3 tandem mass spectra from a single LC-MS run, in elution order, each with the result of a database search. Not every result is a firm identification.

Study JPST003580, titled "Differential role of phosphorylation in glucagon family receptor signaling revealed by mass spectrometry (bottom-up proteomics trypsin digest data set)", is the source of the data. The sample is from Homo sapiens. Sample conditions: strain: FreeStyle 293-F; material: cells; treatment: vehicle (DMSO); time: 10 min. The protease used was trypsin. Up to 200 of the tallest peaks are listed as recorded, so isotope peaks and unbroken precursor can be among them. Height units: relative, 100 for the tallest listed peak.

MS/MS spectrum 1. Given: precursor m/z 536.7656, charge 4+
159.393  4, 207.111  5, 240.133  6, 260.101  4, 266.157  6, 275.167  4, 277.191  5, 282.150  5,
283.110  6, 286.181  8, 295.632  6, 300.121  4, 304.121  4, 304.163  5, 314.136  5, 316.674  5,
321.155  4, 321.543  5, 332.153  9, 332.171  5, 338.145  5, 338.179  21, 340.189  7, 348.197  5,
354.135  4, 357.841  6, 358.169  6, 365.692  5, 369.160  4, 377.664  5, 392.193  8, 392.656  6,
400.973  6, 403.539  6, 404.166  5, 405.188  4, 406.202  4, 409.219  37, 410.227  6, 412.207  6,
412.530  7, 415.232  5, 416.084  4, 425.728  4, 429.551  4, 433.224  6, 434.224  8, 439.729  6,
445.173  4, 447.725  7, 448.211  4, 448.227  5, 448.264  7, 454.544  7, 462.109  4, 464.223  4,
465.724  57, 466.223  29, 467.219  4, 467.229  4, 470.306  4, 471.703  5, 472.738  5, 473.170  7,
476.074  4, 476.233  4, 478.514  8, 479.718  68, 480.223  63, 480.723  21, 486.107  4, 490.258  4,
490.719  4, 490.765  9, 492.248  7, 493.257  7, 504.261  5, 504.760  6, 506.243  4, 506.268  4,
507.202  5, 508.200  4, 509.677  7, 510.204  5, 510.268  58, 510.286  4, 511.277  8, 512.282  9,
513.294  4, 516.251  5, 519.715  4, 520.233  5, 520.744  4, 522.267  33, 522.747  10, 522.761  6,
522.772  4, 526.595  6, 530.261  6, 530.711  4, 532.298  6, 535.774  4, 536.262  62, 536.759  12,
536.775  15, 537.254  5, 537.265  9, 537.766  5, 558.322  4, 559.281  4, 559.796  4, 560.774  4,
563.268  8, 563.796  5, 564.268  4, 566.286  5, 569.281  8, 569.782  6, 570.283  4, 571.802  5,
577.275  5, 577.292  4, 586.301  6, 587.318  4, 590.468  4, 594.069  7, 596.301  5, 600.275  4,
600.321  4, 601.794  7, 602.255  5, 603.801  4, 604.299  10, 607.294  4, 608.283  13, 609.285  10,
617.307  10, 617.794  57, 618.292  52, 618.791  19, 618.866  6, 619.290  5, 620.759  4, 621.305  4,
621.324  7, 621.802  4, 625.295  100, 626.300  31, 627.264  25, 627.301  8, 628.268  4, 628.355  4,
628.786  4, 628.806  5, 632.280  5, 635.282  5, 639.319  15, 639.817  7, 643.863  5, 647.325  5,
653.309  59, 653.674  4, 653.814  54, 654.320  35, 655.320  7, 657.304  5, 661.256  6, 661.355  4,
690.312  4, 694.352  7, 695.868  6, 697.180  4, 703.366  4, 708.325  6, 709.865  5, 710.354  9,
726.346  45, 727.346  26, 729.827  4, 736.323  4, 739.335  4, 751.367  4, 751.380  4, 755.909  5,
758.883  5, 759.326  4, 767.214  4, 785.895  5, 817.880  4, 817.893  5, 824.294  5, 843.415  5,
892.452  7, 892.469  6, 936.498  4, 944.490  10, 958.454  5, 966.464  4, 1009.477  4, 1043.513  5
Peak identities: y2 = 338.179, y3 = 409.219, y4 = 510.268, y5 = 625.295, y6 = 726.346, b4 = 627.264, b4^2 = 314.136, b7^2 = 479.718, b8^3 = 357.841, b9^2 = 617.794, b10^2 = 653.309, b11^2 = 709.865, b13^2 = 817.893, b16^3 = 657.304, y2-17 = 321.155, y3-17 = 392.193, y4-18 = 492.248, y5-18 = 607.294, y6-18 = 708.325, y8-18 = 892.452, b4-64 = 563.268, b12-18^2 = 751.367, precursor^4 = 536.759, PPH internal = 332.171, b7^2 M+1 = 480.223, b7^2 M+2 = 480.723, b4-64 M+1 = 564.268, b9^2 M+1 = 618.292, b9^2 M+2 = 618.791, b9^2 M+3 = 619.290, y5 M+1 = 626.300, y5 M+2 = 627.301, b4 M+1 = 628.268, b10^2 M+1 = 653.814, b10^2 M+2 = 654.320, y6 M+1 = 727.346
Possible peptides: {"(cam)-RHEM(ox)PPHIYAITDTAYR": "30%", "RH(cam)EM(ox)PPHIYAITDTAYR": "30%", "RHE(cam)M(ox)PPHIYAITDTAYR": "10%"}
The peaks do not settle the modification site.

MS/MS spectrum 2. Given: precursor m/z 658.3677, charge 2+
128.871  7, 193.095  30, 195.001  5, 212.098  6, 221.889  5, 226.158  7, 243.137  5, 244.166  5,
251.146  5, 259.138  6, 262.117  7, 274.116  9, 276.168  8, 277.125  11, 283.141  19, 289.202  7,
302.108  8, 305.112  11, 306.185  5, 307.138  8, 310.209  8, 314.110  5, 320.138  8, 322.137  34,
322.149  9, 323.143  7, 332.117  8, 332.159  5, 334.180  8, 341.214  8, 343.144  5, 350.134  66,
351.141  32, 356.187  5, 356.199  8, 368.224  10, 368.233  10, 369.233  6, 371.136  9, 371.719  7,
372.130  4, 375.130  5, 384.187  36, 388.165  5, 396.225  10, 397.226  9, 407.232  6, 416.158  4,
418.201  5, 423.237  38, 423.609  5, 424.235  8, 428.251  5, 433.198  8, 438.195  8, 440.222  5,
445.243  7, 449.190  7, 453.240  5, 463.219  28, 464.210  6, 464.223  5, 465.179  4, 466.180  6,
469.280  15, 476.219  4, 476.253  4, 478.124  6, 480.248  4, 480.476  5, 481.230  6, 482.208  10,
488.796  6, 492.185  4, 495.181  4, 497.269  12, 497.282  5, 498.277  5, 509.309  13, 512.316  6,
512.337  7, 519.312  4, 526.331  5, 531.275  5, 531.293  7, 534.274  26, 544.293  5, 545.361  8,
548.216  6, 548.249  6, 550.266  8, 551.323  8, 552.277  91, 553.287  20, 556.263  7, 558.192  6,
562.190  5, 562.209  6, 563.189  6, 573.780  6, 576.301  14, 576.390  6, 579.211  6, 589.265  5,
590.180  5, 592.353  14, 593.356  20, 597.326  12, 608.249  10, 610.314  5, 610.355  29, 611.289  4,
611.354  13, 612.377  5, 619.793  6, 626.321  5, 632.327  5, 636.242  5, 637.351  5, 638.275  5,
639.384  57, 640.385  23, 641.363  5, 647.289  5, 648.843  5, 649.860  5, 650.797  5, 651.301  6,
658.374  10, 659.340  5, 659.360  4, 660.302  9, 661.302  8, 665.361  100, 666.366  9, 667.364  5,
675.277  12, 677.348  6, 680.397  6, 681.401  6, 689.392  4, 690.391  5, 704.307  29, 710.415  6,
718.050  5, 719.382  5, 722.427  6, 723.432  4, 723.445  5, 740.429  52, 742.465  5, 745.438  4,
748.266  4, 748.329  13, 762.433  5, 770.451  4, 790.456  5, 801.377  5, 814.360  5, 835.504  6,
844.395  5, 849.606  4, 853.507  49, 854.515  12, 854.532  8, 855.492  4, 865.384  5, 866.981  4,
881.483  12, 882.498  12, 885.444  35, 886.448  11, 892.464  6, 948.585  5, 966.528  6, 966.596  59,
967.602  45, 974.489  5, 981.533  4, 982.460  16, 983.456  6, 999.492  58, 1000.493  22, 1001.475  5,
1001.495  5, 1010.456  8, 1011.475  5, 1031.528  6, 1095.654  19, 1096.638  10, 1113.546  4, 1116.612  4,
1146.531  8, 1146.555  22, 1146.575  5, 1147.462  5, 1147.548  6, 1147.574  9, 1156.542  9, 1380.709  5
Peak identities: y2 = 244.166, y6 = 639.384, y7 = 740.429, y8 = 853.507, y9 = 966.596, b2 = 350.134, b3 = 463.219, b4 = 576.301, b5 = 677.348, y7-18 = 722.427, y8-18 = 835.504, y9-18 = 948.585, a1 = 193.095, a2 = 322.137, precursor-17^2 = 649.860, PNA internal = 283.141, TPNA internal = 384.187, PNAI internal = 396.225, a2 M+1 = 323.143, b2 M+1 = 351.141, b3 M+1 = 464.223, y6 M+1 = 640.385, y7-18 M+1 = 723.432, y8 M+1 = 854.515, y9 M+1 = 967.602
Possible peptides: {"(cam)-YEILTPNAIPK": "65%"}

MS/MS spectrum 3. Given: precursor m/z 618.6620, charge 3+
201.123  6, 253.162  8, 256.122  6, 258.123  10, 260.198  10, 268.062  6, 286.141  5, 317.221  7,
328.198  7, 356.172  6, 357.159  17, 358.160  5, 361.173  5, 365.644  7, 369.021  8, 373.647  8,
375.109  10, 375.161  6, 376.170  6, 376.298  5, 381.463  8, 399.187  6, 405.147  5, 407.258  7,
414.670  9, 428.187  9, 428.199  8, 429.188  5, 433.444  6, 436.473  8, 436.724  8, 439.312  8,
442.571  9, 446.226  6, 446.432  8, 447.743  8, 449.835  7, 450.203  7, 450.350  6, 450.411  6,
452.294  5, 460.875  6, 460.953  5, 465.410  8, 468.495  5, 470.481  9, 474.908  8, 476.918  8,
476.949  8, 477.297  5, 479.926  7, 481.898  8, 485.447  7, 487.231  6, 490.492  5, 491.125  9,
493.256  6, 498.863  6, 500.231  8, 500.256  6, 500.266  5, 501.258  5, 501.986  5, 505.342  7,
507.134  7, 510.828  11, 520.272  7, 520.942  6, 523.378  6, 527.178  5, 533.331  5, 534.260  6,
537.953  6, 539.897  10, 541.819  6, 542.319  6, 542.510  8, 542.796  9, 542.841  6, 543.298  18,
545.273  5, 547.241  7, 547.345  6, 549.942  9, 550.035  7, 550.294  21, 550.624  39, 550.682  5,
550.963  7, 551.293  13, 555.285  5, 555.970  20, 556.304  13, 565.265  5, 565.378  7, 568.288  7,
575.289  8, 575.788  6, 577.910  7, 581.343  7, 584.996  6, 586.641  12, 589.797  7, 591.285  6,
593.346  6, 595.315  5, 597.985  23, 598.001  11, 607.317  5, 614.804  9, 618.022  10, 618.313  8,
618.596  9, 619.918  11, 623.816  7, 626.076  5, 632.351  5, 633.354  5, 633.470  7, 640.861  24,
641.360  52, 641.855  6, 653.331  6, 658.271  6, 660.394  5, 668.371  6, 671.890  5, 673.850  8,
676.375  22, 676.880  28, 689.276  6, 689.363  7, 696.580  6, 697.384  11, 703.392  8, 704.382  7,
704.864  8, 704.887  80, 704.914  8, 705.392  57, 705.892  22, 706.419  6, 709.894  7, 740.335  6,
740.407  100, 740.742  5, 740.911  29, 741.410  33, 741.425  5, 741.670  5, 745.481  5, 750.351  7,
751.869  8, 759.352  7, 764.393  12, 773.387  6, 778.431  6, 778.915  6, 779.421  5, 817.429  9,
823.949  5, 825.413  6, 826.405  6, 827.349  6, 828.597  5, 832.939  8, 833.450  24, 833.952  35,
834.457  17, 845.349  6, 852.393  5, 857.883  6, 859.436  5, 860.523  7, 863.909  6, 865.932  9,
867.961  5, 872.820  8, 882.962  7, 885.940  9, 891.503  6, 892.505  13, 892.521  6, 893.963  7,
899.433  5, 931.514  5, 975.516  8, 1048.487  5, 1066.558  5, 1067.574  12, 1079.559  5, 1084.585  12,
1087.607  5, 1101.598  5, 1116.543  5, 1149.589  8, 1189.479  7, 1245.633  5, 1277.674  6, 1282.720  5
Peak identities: y2 = 260.198, y3 = 407.258, y9 = 1084.585, y9^2 = 542.796, y11^2 = 640.861, y12^2 = 676.375, y13^2 = 704.887, y14^2 = 740.407, y15^2 = 833.450, y15^3 = 555.970, b3 = 375.161, y9-17 = 1067.574, y11-17^2 = 632.351, y16-18^2 = 867.961, b3-18 = 357.159, b4-18 = 428.199, b11-18 = 1116.543, b3-18 M+1 = 358.160, y15^3 M+1 = 556.304, y12^2 M+1 = 676.880, y13^2 M+1 = 705.392, y13^2 M+2 = 705.892, y14^2 M+1 = 740.911, y14^2 M+2 = 741.410, y15^2 M+1 = 833.952, y15^2 M+2 = 834.457
Possible peptides: {"TSWAGAPVH(cam)LGQGQFLK": "65%"}